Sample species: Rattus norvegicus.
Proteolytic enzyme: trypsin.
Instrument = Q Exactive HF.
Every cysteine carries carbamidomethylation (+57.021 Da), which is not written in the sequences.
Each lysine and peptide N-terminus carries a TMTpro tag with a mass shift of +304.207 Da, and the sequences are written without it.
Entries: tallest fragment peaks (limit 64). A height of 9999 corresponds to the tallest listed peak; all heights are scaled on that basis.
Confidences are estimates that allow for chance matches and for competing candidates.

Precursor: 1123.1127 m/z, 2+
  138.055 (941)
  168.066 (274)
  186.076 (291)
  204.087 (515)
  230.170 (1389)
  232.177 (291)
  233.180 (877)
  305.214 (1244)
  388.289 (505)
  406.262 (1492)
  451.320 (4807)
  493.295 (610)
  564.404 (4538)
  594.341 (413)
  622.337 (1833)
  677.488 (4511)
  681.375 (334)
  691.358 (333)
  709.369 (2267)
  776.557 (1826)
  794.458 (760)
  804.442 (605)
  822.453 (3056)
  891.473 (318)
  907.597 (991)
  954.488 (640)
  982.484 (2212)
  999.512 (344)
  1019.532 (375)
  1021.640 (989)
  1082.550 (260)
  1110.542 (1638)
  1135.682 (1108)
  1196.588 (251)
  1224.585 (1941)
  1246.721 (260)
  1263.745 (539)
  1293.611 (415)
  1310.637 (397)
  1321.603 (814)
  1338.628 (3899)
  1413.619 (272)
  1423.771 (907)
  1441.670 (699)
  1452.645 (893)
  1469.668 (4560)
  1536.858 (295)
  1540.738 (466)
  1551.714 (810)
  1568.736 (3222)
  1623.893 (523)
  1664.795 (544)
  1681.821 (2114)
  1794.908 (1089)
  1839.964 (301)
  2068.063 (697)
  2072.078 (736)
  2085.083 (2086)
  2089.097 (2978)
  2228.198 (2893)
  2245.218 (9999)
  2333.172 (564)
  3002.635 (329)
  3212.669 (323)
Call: TSESLCQNNMVILK, 0.99
Chemical formula: C83[13C]14H167N21[15N]4O30S2
Theoretical neutral mass: 2244.2103 Da
Intensity explained: 80%
Bond coverage: 13 of 13
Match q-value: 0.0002
Protein: Exportin-1 (Xpo1, Q80U96)
Precursor neutral mass: 2244.211 Da
Order not fixed by the main ion series: none
Interpreted peaks: 305.214 = cleaved tag, 406.262 = b1, 451.320 = y1, 493.295 = b2, 564.404 = y2, 594.341 = a3, 622.337 = b3, 677.488 = y3, 681.375 = a4, 691.358 = b4-18, 709.369 = b4, 776.557 = y4, 794.458 = a5, 804.442 = b5-18, 822.453 = b5, 907.597 = y5, 954.488 = a6, 982.484 = b6, 1021.640 = y6, 1082.550 = a7, 1110.542 = b7, 1135.682 = y7, 1196.588 = a8, 1224.585 = b8, 1246.721 = y8-17, 1263.745 = y8, 1310.637 = a9, 1321.603 = b9-17, 1338.628 = b9, 1423.771 = y9, 1441.670 = a10, 1452.645 = b10-17, 1469.668 = b10, 1536.858 = y10, 1540.738 = a11, 1551.714 = b11-17, 1568.736 = b11, 1623.893 = y11, 1664.795 = b12-17, 1681.821 = b12, 1794.908 = b13, 1839.964 = y13, 2245.218 = precursor